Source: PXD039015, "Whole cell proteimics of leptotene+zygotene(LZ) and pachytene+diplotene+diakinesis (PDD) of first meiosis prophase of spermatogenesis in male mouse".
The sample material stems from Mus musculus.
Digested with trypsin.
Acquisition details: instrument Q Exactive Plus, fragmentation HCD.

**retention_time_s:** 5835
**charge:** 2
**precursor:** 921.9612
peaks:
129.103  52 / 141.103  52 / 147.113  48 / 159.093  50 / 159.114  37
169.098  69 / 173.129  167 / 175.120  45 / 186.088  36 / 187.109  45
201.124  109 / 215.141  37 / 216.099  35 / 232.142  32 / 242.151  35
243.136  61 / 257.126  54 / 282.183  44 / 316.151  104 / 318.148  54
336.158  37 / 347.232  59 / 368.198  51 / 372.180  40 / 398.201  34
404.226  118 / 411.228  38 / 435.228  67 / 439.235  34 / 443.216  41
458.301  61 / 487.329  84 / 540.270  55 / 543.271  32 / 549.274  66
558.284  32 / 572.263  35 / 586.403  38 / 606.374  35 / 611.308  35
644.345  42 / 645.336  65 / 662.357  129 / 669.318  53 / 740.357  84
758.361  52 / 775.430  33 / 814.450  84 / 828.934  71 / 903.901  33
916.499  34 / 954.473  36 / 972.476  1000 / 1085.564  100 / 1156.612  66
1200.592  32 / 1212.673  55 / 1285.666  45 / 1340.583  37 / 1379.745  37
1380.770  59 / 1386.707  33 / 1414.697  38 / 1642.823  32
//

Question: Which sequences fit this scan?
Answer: SVELEEALPPTSADGTAR
Confidence: almost certain, 99%

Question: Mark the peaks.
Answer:
  159.114 a2
  169.098 b2-H2O
  175.120 y1
  187.109 b2
  215.141 int EL-CO
  243.136 int EL
  282.183 int ALP
  316.151 b3
  372.180 int ELE
  404.226 y4
  411.228 b4-H2O
  443.216 int LEEA
  540.270 b5-H2O
  558.284 b5
  669.318 b6-H2O
  740.357 b7-H2O
  758.361 b7
  954.473 y10-H2O
  972.476 y10
  1085.564 y11
  1156.612 y12
  1285.666 y13
  1414.697 y14

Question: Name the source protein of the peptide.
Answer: H1.10 linker histone (H1f10, A0A991ENW0), residues 53 to 70.